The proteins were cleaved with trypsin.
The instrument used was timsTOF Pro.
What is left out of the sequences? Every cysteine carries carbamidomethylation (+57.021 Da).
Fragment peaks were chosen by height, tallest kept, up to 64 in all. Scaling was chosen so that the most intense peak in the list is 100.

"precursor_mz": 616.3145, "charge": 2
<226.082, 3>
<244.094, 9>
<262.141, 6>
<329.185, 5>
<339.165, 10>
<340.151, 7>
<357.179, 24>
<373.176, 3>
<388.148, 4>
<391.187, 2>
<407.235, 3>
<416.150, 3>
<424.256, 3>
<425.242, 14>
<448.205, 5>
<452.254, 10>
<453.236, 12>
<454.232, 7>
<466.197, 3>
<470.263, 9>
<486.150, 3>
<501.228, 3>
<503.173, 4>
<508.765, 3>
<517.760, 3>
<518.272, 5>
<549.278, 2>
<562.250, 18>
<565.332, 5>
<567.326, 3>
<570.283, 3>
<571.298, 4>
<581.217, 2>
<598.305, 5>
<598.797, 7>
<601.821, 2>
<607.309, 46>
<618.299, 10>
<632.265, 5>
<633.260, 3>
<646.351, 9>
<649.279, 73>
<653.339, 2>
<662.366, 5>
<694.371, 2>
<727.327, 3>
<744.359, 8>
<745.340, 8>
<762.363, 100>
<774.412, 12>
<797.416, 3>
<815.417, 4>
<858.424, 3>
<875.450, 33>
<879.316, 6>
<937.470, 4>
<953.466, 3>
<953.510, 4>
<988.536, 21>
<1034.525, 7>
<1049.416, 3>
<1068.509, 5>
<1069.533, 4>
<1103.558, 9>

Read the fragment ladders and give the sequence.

The precursor at m/z 616.3145, charge 2+, has a neutral mass of 1230.614 Da.

y ions in order from the C-terminus, measured from water plus a proton (19.018):
y2 262.141: +243.123 = possibly D + K, or R + S (order not shown)
y3 391.187: +129.046 = E
y4 448.205: +57.018 = G
y5 562.250: +114.045 = N
y6 649.279: +87.029 = S
y7 762.363: +113.084 = L/I
y8 875.450: +113.087 = L/I
y9 988.536: +113.086 = L/I
y10 1103.558: +115.022 = D
Remainder from the last y ion to MH+: 128.06 = Q

In the b series, reading runs from the N-terminus and begins at a proton (1.007):
b2 244.094: +243.087 = possibly D + Q, or E + N, or G + W (order not shown)
b3 357.179: +113.085 = L/I
b4 470.263: +113.084 = L/I

These singly charged ions give only part of the sequence: QDLLLSNGE{243.123}. Any L could be I.

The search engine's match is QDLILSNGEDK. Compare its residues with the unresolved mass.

The gap of 243.123 is DK, calculated 243.122.
The peptide's calculated mass is 1230.609 Da.

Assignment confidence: 99%
Peak labels: 226.082 b2-H2O+, 244.094 b2+, 262.141 y2+, 329.185 a3+, 339.165 b3-H2O+, 340.151 b3-NH3+, 357.179 b3+, 373.176 y3-H2O+, 388.148 int SNGE, 391.187 y3+, 448.205 y4+, 452.254 b4-H2O+, 453.236 b4-NH3+, 470.263 b4+, 562.250 y5+, 565.332 b5-H2O+, 607.309 parent-H2O++, 649.279 y6+, 744.359 y7-H2O+, 745.340 y7-NH3+, 762.363 y7+, 858.424 y8-NH3+, 875.450 y8+, 953.466 b9-NH3+, 988.536 y9+, 1103.558 y10+